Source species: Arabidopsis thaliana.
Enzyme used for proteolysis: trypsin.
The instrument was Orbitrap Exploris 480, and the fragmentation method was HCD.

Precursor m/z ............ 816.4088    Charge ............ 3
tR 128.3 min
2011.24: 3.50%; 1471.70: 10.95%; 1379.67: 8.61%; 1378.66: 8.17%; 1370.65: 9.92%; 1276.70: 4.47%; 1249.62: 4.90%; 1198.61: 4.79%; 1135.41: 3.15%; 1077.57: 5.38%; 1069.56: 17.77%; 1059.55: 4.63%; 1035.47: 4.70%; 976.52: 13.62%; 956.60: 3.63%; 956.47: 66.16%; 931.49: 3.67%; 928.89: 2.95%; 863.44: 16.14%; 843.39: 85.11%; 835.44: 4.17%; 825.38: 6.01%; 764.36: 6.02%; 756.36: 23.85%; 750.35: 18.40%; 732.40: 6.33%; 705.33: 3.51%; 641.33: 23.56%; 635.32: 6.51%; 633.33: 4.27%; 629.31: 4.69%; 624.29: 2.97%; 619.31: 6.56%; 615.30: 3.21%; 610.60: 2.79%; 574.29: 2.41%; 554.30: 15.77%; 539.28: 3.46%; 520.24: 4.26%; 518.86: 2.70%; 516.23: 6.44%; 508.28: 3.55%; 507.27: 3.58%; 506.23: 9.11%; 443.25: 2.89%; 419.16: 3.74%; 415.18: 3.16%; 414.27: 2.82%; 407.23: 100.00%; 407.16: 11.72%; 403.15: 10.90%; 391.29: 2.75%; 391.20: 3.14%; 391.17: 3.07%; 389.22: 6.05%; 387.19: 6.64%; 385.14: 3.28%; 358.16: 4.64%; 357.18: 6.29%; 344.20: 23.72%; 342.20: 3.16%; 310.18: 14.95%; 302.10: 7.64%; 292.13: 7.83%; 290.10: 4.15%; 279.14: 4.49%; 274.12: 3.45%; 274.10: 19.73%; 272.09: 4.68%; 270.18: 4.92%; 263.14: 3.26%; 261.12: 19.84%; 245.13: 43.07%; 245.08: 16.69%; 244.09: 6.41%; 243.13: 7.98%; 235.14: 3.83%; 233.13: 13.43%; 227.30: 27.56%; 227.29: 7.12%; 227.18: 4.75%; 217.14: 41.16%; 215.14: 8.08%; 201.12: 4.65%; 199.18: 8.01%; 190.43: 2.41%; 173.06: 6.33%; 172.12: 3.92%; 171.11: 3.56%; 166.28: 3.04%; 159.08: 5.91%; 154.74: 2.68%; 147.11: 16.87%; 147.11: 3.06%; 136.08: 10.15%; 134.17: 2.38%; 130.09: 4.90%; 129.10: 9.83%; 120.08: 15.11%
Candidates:
#1 MLVYQDLLTGDELLSDSFPYK	secure, 98%
Molecular formula: C112H171N23O36S; Calculated monoisotopic mass: 2446.1978 Da; Error: +2.8 ppm; Matched intensity: 84%; Bonds covered: 18 of 20; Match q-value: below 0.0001; Order taken from the database: M1-L2, G10-D11
Peak identities:
147.11	y1
310.18	y2
407.23	y3
554.30	y4
641.33	y5
756.36	y6
843.39	y7
956.47	y8
1069.56	y9
1198.61	y10
1370.65	y12
1471.70	y13
245.13	b2
344.20	b3
507.27	b4
635.32	b5
750.35	b6
863.44	b7
976.52	b8
1077.57	b9
1249.62	b11
1378.66	b12
129.10	y1-H2O
130.09	y1-NH3
389.22	y3-H2O
825.38	y7-H2O
1059.55	b9-H2O
217.14	a2
835.44	a7
159.08	internal TG
173.06	internal GD
199.18	internal LL-CO
201.12	internal LS
215.14	internal LT
227.18	internal LL
233.13	internal PY-CO
235.14	internal VY-CO
243.13	internal EL
244.09	internal QD
245.08	internal DE
261.12	internal PY
263.14	internal VY
272.09	internal SDS-H2O
274.10	internal TGD
290.10	internal SDS
292.13	internal YQ
302.10	internal GDE
342.20	internal DLL
357.18	internal QDL
358.16	internal DEL
387.19	internal LTGD
391.20	internal VYQ
403.15	internal TGDE
407.16	internal YQD
415.18	internal GDEL
443.25	internal DLLT
506.23	internal VYQD
520.24	internal YQDL
120.08	imm(F)
136.08	imm(Y)
1379.67	b12+i